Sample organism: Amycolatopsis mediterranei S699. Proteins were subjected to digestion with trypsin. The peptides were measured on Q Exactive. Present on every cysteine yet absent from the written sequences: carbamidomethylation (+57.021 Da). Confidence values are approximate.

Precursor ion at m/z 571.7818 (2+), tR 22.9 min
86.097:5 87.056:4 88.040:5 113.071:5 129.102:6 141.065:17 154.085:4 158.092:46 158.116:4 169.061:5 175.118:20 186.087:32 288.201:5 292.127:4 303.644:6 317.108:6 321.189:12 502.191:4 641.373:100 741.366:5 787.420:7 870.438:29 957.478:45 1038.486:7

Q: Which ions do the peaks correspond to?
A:
| m/z | ion |
|---|---|
| 175.118 | y1 +R |
| 288.201 | y2 +I |
| 641.373 | y5 +PQQ |
| 321.189 | y5²⁺ |
| 870.438 | y8 +GGD |
| 957.478 | y9 +S |
| 186.087 | b2 +NA |
| 502.191 | b6 |
| 169.061 | b2-NH3 |
| 87.056 | a1 |
| 158.092 | a2 |
| 317.108 | internal SGGD |
| 86.097 | immonium L/I |
| 88.040 | immonium D |

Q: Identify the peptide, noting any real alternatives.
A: NASGGDPQQIR
Reliability: 0.99

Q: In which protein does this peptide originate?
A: Alpha-1,2-mannosidase (RAM_08105, A0A9R0NT48), residues 985 to 995.

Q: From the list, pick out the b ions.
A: b2 and b6.